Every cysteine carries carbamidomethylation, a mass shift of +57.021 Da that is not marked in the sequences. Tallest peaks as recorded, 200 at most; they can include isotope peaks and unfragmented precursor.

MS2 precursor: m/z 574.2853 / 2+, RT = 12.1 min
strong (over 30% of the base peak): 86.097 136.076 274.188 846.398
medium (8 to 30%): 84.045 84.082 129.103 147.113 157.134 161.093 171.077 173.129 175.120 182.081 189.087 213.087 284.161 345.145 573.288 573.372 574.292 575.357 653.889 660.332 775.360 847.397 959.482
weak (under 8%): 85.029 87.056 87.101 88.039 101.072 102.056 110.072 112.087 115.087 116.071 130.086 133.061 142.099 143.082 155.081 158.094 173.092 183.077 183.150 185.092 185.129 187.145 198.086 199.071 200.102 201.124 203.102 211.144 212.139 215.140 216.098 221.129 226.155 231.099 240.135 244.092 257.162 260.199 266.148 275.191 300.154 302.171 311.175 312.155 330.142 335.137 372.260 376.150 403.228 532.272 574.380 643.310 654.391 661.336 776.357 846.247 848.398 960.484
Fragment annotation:
ion	m/z
Imm-E-H2O	84.045
Imm-L/I	86.097
Imm-L/I iso1	87.101
Imm-D	88.039
Imm-Q	101.072
Imm-E	102.056
Imm-R-NH3	112.087
int. LA-CO	157.134
y1-NH3	158.094
a2	161.093
b2-H2O	171.077
int. SL-CO	173.129
y1	175.120
int. LA	185.129
b2	189.087
int. SL	201.124
int. DQ-CO	216.098
int. DQ	244.092
y2-NH3	257.162
y2	274.188
y2 iso1	275.191
b3-H2O	284.161
int. LAD	300.154
b3	302.171
y3	403.228
y4	532.272
y5-NH3	643.310
y5	660.332
y5 iso1	661.336
y6	775.360
y6 iso1	776.357
y7	846.398
y7 iso1	847.397
y7 iso2	848.398
y8	959.482
y8 iso1	960.484
Suggested sequence: TSLADQEEVR
Probability: 0.99
Modified residues: none | Formula: C46H78N14O20 | Share of listed intensity explained: 57% | Backbone bonds with an ion: 8 of 9 | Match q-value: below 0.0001

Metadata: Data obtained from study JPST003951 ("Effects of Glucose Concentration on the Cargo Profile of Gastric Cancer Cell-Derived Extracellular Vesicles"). The biological material was derived from Mus musculus. Digestion of the proteins employed trypsin. Data acquired on Q Exactive.